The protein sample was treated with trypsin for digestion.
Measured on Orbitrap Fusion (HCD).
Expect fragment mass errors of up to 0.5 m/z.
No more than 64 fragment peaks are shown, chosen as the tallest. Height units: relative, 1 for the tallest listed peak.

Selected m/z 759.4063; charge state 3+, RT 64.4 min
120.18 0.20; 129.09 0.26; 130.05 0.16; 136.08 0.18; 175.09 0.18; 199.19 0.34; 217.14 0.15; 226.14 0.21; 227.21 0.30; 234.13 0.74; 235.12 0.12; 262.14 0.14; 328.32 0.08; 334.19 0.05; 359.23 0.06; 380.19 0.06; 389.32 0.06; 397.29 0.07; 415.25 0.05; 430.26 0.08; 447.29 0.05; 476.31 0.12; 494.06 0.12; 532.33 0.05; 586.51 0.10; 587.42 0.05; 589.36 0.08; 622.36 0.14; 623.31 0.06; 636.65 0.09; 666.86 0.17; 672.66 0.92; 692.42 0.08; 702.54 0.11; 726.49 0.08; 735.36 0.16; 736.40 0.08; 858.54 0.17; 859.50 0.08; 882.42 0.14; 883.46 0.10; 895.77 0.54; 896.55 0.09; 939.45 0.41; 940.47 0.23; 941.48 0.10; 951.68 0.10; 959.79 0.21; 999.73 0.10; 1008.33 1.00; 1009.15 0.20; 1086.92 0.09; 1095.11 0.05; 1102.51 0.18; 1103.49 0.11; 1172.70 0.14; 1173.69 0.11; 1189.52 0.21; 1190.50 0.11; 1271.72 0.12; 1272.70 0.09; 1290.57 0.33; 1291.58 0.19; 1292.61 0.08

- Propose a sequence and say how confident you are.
  NFPQGFNTVVGEKGVLLSGGQK (prob. 99%)

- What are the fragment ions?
    1008.33 y(20)^2
  672.66 y(20)^3
  234.13 a(2)
  895.77 y(18)^2
  1290.57 b(12)
  129.09 y(1)-H2O
  959.79 y(19)^2
  120.18 immonium F
  1291.58 b(12)+i
  858.54 y(9)
  262.14 b(2)
  1172.70 y(12)
  1271.72 y(13)
  494.06 y(10)^2
  476.31 y(5)
  702.54 y(7)
  1173.69 y(12)+i
  1272.70 y(13)+i
  636.65 y(13)^2
  589.36 y(6)
  859.50 y(9)+i
  430.26 y(9)^2
  359.23 b(3)
  389.32 y(4)